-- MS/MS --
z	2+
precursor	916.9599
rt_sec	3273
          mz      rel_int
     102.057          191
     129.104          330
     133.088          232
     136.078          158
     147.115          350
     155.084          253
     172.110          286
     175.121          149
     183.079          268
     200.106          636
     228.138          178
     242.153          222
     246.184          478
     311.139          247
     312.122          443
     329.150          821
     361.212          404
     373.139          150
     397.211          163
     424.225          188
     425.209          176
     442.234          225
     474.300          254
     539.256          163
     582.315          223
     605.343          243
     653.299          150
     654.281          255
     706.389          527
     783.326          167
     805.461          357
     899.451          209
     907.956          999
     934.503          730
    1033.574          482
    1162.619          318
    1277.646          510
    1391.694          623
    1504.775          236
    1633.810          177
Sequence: QAELNDEVEVTMLDVK [firm, 99%]
PTMs: none
Monoisotopic mass: 1831.8873 Da
Mass error: +9.8 ppm
Explained intensity: 87%
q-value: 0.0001
Precursor neutral mass: 1831.905 Da
Fragment assignments: {"imm E": 102.057, "y1-H2O": 129.104, "y1": 147.115, "a2": 172.110, "b2-NH3": 183.079, "b2": 200.106, "internal-LN": 228.138, "y2": 246.184, "b3-H2O": 311.139, "b3-NH3": 312.122, "b3": 329.150, "y3": 361.212, "b4-H2O": 424.225, "b4-NH3": 425.209, "b4": 442.234, "y4": 474.300, "b5-NH3": 539.256, "y5": 605.343, "b6-H2O": 653.299, "b6-NH3": 654.281, "y6": 706.389, "b7-NH3": 783.326, "y7": 805.461, "p-H2O²⁺": 907.956, "y8": 934.503, "y9": 1033.574, "y10": 1162.619, "y11": 1277.646, "y12": 1391.694, "y13": 1504.775, "y14": 1633.810}

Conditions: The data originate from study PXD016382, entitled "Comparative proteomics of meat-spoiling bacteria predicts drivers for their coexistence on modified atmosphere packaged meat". Digestion of the proteins employed trypsin. Instrument: Q Exactive HF-X; fragmentation: HCD.